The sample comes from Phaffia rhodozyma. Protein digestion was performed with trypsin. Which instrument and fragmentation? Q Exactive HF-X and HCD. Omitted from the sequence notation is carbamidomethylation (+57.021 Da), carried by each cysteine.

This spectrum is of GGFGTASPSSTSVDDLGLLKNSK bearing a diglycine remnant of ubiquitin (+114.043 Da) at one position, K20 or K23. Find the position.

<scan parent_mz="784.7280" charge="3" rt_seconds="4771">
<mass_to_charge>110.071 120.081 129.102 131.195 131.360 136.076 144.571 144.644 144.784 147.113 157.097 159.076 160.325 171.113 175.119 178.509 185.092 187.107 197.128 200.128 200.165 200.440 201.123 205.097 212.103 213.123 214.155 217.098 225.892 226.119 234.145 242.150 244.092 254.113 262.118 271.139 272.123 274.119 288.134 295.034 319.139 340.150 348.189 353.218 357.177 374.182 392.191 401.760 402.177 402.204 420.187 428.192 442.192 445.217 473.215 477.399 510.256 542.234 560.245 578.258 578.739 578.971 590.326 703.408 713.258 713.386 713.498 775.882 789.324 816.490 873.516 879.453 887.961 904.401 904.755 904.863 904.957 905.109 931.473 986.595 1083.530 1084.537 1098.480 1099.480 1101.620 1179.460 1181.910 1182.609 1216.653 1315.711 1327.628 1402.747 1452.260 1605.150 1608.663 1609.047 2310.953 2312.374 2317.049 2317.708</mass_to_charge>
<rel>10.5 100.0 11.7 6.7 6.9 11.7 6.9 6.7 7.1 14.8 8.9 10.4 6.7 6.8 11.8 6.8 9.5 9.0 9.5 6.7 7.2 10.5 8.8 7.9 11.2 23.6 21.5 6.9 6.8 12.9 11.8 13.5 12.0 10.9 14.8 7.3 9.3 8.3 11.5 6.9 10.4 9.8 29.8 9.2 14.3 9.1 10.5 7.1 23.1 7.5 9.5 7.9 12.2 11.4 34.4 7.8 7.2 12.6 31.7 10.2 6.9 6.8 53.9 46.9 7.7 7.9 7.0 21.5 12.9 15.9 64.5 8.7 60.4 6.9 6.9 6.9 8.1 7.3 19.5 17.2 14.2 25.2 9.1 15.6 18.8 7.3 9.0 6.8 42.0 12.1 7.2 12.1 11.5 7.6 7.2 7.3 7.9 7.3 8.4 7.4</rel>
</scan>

The residue carrying it is K20: GGFGTASPSSTSVDDLGLLK[GG]NSK. Take y1 at 147.113 and y2 at 234.145: this evidence fits K20 and not K23.

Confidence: 0.99
What each peak is: 120.08: immonium F; 129.10: y1-H2O; 147.11: y1; 157.10: internal SP-CO; 159.08: internal GT; 171.11: internal LG; 185.09: internal SP; 187.11: internal SV; 205.10: internal GF; 234.15: y2; 254.11: internal SPS-H2O; 262.12: b3; 272.12: internal SPS; 319.14: b4; 348.19: y3; 357.18: internal TASP; 392.19: a5; 402.18: b5-H2O; 420.19: b5; 473.22: b6-H2O; 560.25: b7-H2O; 578.26: b7; 590.33: y4; 703.41: y5; 816.49: y6; 873.52: y7; 879.45: y16-NH3++; 887.96: y16++; 931.47: y17++; 986.60: y8; 1101.62: y9; 1216.65: y10; 1315.71: y11; 1402.75: y12